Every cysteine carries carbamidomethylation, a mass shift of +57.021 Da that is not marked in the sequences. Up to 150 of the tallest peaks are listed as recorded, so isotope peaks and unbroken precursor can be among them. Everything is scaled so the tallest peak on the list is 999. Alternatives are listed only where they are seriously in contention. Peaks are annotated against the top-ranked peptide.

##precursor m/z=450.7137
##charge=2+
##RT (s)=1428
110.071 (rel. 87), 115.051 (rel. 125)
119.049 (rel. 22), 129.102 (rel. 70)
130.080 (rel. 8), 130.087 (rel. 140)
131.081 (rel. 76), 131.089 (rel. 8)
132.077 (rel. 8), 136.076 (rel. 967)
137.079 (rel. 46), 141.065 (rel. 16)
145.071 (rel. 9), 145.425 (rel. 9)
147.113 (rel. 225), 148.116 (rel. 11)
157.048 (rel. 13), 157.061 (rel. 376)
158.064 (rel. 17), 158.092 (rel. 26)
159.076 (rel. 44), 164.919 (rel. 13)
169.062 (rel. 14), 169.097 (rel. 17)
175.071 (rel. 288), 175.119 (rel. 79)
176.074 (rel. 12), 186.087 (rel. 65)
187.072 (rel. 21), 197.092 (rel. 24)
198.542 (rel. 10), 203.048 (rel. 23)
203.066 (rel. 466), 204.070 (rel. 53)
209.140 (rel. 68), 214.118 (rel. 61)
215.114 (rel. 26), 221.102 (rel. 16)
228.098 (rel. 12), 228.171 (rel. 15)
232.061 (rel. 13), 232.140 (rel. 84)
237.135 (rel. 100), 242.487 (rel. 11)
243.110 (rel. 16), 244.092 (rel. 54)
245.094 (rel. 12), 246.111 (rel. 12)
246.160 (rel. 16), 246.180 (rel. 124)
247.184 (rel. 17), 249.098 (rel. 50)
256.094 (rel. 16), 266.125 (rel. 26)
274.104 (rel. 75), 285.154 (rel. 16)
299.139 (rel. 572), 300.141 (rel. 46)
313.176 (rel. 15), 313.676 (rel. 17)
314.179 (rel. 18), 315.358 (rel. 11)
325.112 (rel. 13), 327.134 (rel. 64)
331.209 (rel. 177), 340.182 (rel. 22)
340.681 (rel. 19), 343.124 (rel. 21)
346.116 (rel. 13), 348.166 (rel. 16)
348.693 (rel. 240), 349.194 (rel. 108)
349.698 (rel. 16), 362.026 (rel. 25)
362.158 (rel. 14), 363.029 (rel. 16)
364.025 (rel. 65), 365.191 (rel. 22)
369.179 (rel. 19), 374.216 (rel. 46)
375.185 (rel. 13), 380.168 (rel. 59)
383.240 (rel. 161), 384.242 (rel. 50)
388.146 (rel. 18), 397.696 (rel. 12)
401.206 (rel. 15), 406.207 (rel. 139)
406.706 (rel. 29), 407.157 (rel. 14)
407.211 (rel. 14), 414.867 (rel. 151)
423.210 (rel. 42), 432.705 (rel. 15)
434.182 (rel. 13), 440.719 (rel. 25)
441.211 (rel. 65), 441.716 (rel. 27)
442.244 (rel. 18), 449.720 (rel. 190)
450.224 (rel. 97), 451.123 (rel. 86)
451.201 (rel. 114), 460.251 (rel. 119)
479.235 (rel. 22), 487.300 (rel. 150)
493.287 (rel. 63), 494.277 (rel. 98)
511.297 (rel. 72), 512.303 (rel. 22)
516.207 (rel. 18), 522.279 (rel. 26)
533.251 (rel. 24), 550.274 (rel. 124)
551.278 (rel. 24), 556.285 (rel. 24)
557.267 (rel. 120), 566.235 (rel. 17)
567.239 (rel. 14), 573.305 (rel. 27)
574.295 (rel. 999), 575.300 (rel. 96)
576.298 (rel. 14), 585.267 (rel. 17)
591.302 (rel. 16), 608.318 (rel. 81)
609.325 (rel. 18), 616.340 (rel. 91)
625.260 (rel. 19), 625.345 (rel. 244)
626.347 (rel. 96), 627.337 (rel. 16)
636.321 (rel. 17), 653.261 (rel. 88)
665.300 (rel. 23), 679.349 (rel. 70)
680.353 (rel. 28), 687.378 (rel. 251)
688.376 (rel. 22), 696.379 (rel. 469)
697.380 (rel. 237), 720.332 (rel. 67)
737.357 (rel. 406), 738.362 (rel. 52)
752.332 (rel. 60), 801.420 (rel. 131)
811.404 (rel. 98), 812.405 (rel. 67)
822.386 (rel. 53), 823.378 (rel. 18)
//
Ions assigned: y5 at 574.295 | Imm-Y at 136.076 | a2 at 299.139 | y6 at 737.357 | y3 at 331.209 | y5-17 at 557.267 | y4 at 460.251 | y5 M+1 at 575.300 | y2 at 232.140 | y1 at 175.119 | y6-17 at 720.332 | b2 at 327.134 | y6 M+1 at 738.362 | Imm-Y M+1 at 137.079 | a2 M+1 at 300.141 | y1-17 at 158.092 | y2-17 at 215.114 | y6^2 at 369.179 | y4-18 at 442.244 | y3-17 at 314.179 | int. YNQ[+0.9840] at 407.157 | y5 M+2 at 576.298
Putative peptide: YYNQ[+0.9840]VGR
Chance of being right: 98%
Protein match: Ferrochelatase, mitochondrial (FECH, P22830); Protein positions: 209-215; Protein's organism: Homo sapiens; Observed mass: 899.413 Da

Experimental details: Origin (species): Homo sapiens. Proteins were cut into peptides with trypsin. The fragmentation method was HCD.